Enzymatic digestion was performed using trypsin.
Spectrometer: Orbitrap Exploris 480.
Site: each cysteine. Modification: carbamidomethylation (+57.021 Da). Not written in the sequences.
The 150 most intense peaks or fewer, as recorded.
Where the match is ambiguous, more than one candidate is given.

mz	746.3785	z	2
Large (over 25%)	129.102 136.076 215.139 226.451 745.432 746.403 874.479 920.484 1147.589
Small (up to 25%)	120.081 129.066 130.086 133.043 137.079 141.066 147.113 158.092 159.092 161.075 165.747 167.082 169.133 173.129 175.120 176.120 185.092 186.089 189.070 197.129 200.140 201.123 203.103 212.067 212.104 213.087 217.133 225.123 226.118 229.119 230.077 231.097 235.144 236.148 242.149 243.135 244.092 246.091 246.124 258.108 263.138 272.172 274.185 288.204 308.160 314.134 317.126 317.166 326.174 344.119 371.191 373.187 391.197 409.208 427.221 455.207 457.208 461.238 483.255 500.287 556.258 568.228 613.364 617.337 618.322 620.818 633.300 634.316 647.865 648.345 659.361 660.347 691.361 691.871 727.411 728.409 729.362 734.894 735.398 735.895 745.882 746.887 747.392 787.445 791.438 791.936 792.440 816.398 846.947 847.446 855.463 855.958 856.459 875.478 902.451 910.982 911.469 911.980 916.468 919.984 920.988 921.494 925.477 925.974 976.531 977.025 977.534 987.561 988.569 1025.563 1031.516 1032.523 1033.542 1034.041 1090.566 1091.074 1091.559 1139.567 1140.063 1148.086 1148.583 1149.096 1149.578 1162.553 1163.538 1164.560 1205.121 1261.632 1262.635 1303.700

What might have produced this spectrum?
{"GMGVCLFNLPEVR": "high"}

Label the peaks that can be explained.
immonium F at 120.081, immonium C(cam) at 133.043, y1-NH3 at 158.092, a2 at 161.075, y1 at 175.120, b2 at 189.070, b3 at 246.091, y2 at 274.185, int. PEV-H2O at 308.160, int. GVC at 317.126, int. PEV at 326.174, y4-NH3 at 483.255, y4 at 500.287, y5 at 613.364, y6 at 727.411, y6 isotope at 728.409, y7 at 874.479, y7 isotope at 875.478, y8 at 987.561, y8 isotope at 988.569, y9 at 1147.589, y9 isotope at 1148.583, y9 2nd isotope at 1149.578, y11 at 1303.700

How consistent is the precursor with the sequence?
theoretical_mz=746.3760; error=+3.4 ppm.

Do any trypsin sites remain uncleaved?
Zero missed sites.

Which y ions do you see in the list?
y1, y2, y4, y5, y6, y7, y8, y9 and y11.